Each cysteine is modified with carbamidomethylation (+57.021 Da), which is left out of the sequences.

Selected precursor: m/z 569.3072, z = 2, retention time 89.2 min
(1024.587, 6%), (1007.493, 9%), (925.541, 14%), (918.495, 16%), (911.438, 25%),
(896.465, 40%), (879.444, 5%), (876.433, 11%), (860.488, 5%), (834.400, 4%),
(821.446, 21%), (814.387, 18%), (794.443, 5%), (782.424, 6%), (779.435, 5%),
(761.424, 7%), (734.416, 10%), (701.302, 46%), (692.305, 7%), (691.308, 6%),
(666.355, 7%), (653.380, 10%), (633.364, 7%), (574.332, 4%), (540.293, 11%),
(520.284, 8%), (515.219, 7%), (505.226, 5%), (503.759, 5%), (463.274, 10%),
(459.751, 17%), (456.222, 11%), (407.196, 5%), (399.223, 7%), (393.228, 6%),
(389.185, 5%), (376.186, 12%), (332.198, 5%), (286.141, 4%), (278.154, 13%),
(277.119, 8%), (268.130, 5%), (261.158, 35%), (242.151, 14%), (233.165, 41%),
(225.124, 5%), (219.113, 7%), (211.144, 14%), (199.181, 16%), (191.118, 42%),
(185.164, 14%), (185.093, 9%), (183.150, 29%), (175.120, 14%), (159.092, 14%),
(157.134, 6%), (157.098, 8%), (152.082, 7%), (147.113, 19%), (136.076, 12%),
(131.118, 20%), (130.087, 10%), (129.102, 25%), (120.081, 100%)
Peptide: LQNELFAFR, probability 98%
Elemental formula: C53H80N14O14
Theoretical neutral mass: 1136.5978 Da
Error: +1.8 ppm
Matched intensity: 26%
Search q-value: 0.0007
Measured neutral mass: 1136.600 Da
Order taken from the database: L1-Q2, A7-F8
Marked peaks: 175.12 [y1]; 393.23 [y3]; 540.29 [y4]; 653.38 [y5]; 782.42 [y6]; 896.47 [y7]; 242.15 [b2]; 879.44 [y7-NH3]; 1007.49 [y8-NH3]; 503.76 [y8-H2O++]; 225.12 [b2-NH3]; 332.20 [internal-LFA]; 120.08 [immonium F]
Probable second peptide in the scan: AFPSTLIEMK, 2+, precursor 568.80. Ions: 147.11 [y1]; 219.11 [b2]; 278.15 [y2]; 407.20 [y3]; 520.28 [y4]; 633.36 [y5]; 734.42 [y6]; 821.45 [y7]; 918.50 [y8]

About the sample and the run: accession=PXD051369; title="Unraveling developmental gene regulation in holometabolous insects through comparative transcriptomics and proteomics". Sample species: Bombyx mori. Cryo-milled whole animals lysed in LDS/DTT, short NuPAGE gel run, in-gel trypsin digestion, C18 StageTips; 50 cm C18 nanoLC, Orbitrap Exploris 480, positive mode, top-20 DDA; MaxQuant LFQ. Sample conditions: material: whole animal; time: pupa, day 3 post-pupation; stage: pupa. For digestion, trypsin was used. The instrument was Orbitrap Exploris 480, and the fragmentation method was HCD.